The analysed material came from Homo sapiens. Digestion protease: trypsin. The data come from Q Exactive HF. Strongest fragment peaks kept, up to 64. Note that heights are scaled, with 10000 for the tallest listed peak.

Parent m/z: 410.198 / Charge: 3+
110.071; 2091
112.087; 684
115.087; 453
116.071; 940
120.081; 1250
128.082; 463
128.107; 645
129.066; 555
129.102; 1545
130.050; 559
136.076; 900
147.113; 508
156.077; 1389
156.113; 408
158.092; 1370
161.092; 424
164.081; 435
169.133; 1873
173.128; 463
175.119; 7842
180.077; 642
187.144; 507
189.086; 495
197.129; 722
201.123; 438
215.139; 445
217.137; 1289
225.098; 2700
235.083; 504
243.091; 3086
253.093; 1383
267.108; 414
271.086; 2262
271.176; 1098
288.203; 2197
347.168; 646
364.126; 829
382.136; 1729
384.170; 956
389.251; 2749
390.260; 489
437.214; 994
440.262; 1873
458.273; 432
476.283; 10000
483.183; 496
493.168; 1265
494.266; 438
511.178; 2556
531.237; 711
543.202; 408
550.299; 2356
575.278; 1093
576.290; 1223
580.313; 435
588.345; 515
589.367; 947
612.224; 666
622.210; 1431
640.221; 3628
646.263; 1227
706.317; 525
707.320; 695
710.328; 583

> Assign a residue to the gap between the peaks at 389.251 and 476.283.
The observed gap, 87.032, agrees with the residue mass of serine (S), 87.032.

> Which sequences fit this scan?
  N(deam)HEEEISTLR, probability 0.99

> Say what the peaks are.
476.283 [y4], 175.119 [y1], 640.221 [b5], 389.251 [y3], 225.098 [a2], 511.178 [b4], 288.203 [y2], 110.071 [immonium H], 382.136 [b3], 622.210 [b5-H2O], 253.093 [b2], 158.092 [y1-NH3], 493.168 [b4-H2O], 271.176 [y2-NH3], 589.367 [y5], 364.126 [b3-H2O], 197.129 [TL-H2O internal], 112.087 [immonium R-NH3], 612.224 [a5], 187.144 [TL-CO internal], 235.083 [b2-H2O], 483.183 [a4], 189.086 [ST internal], 173.128 [IS-CO internal], 215.139 [TL internal], 201.123 [IS internal], 458.273 [y4-H2O], 161.092 [ST-CO internal], 267.108 [HE internal]